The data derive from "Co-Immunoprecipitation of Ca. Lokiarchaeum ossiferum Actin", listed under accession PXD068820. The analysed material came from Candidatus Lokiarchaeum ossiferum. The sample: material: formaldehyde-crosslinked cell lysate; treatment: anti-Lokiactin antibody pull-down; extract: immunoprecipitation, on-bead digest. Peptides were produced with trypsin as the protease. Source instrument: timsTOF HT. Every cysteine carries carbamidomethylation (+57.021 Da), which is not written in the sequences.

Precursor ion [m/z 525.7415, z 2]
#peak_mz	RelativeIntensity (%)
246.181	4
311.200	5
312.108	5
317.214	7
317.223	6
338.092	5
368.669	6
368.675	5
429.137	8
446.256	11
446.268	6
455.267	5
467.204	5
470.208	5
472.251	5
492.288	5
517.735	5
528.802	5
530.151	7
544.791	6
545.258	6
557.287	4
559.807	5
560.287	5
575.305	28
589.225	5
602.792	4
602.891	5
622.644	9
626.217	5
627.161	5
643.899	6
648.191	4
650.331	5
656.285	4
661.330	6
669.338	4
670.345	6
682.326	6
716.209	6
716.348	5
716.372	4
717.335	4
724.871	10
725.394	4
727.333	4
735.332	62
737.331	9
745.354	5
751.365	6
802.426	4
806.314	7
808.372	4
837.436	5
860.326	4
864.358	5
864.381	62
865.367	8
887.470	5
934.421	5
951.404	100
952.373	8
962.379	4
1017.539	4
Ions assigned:
m/z 246.181: y2 +VK
m/z 317.223: y3 +A
m/z 446.256: y4 +E
m/z 575.305: y5 +E
m/z 735.332: y6 +C
m/z 864.381: y7 +E
m/z 951.404: y8 +S
m/z 557.287: y5-H2O
m/z 717.335: y6-H2O
m/z 467.204: y8-H2O++
Best match: VSECEEAVK (secure, 99%)
Source protein: Galactokinase (galK, A0ABY6HQW0)
Position in protein: 226-234
Measured neutral mass: 1049.468 Da
Stretches of unproven order: V8-K9